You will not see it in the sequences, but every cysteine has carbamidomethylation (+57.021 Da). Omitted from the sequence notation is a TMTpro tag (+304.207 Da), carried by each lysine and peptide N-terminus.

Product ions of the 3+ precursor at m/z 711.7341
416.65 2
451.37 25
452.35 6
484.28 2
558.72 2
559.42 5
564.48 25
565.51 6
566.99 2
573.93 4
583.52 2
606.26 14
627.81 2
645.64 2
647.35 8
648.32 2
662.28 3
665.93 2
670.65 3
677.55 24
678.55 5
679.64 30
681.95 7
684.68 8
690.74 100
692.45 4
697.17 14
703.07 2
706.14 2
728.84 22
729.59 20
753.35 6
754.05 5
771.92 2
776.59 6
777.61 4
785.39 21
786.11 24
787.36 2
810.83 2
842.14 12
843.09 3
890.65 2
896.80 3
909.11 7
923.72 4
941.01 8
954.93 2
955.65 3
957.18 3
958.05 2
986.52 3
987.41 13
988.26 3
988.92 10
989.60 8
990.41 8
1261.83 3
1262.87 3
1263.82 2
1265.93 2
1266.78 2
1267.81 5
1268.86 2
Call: RTEM(+15.99)ENEFVLIK
Conf.: 99%
Molecular formula: C82[13C]14H159N19[15N]4O28S
Theoretical neutral mass: 2132.1797 Da
Bond coverage: 5 of 11
Protein match: Keratin, type II cytoskeletal 8 (Krt8, P11679)
Residues the ladder does not order: R1-E7
Peaks accounted for: 451.37: y1 | 564.48: y2 | 677.55: y3 | 776.59: y4 | 923.72: y5 | 606.26: b7++ | 679.64: b8++ | 728.84: b9++ | 785.39: b10++ | 842.14: b11++ | 452.35: y1 isotope | 565.51: y2 isotope | 678.55: y3 isotope | 777.61: y4 isotope

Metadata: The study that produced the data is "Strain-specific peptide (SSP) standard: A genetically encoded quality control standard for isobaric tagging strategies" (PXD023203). Material from Mus musculus was analysed. A TMTpro 16-plex reference sample built from liver proteomes of eight genetically divergent mouse strains serves as a standard to measure reporter-ion interference, using peptides carrying strain-specific missense variants. The same mixed standard was injected in triplicate with three acquisition methods (high-resolution MS2, SPS-MS3, real-time-search MS3), each with and without FAIMS ion mobility. Conditions of this sample: material: liver; mixed channels: liver from 8 mouse strains (129S1/SvImJ, A/J, C57BL/6J, CAST/EiJ, NOD/ShiLtJ, NZO/HlLtJ, PWK/PhJ, WSB/EiJ). Enzymatic digestion was performed using trypsin. Acquisition: CID on Orbitrap Eclipse. The fragment scans are low resolution (about ±0.5 m/z).